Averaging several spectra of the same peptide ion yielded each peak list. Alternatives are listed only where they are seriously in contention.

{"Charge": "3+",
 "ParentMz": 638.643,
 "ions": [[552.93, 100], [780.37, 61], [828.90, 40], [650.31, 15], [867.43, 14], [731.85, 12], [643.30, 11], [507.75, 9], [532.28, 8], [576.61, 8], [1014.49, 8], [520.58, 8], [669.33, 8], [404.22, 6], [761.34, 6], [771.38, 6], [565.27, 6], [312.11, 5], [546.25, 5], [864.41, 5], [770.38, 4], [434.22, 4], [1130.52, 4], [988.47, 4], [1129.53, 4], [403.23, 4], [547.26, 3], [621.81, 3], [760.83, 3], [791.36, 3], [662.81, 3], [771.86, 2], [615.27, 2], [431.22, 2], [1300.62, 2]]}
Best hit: ADAPPYGIDFPTHQATGR (0.99)
Elemental formula: C85H124N24O27
Matched intensity: 90%
Bonds covered: 14 of 17
Residues the ladder does not order: A1-D2, T16-R18
Labelled peaks: 552.93 = y15(3+) | 780.37 = y14(2+) | 828.90 = y15(2+) | 650.31 = y12(2+) | 867.43 = y8 | 731.85 = y13(2+) | 643.30 = int PPYGID | 507.75 = y9(2+) | 532.28 = y5 | 576.61 = y16(3+) | 1014.49 = y9 | 669.33 = y6 | 404.22 = y4 | 565.27 = y10(2+) | 546.25 = int PYGID | 864.41 = y16(2+) | 770.38 = y7 | 434.22 = y8(2+) | 1130.52 = y10+i | 1129.53 = y10 | 547.26 = int PYGID+i | 621.81 = y11(2+) | 791.36 = b15(2+) | 771.86 = y14-NH3(2+) | 615.27 = b6 | 431.22 = int PYGI

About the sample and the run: The sample analysed here came from Zea mays. The fragmentation method was CID.